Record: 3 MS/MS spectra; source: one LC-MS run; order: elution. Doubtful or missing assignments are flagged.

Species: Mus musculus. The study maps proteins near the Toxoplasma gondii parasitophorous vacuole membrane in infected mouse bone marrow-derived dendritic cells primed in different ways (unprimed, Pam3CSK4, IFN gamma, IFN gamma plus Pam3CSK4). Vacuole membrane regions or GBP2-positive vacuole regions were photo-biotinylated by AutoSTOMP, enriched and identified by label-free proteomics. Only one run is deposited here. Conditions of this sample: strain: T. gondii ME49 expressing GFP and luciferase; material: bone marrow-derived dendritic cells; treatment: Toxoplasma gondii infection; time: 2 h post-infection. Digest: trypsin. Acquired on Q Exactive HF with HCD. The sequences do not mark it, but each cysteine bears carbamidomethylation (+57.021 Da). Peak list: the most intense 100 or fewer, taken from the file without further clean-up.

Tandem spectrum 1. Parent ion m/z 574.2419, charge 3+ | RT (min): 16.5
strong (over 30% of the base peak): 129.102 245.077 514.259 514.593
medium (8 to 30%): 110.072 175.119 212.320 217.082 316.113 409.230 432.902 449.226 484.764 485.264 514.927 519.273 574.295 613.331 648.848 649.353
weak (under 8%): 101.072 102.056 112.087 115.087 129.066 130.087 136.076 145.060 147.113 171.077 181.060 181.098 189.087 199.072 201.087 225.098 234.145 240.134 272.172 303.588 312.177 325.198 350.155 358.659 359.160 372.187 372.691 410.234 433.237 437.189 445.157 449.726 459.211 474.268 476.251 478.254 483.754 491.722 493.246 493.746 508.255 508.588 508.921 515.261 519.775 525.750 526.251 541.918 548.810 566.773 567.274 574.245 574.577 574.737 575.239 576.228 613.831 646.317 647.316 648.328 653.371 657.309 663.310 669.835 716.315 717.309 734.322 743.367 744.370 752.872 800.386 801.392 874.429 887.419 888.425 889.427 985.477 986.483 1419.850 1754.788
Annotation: no ion series assigned
Suggested sequence: not identified

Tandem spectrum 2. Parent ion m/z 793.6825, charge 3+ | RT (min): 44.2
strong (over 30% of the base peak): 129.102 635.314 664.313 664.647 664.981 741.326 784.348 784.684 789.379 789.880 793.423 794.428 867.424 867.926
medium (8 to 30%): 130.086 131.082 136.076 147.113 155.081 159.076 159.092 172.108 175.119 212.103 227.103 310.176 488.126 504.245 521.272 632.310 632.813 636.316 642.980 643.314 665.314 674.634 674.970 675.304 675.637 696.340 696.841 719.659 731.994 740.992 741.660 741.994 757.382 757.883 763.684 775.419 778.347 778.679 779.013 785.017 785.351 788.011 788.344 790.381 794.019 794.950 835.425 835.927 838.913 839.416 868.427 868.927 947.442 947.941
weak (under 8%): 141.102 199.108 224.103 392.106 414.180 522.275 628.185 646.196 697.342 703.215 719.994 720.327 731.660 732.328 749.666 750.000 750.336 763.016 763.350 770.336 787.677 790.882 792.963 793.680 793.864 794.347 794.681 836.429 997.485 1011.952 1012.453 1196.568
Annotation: no ion series assigned
Suggested sequence: unidentified

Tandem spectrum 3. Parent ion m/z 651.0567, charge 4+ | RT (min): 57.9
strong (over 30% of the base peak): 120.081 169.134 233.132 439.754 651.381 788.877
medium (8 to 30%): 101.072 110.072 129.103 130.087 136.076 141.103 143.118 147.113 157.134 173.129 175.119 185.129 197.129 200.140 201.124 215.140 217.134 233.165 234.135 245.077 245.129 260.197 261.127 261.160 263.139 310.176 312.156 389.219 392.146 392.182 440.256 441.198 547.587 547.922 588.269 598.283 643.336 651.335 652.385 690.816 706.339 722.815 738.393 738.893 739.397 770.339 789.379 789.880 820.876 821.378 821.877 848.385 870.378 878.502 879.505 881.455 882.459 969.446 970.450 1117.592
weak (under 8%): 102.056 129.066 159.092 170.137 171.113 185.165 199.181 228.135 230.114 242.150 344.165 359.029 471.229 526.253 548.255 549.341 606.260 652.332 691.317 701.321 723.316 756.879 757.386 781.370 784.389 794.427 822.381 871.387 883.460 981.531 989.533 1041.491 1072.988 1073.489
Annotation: no ion series assigned
Suggested sequence: none found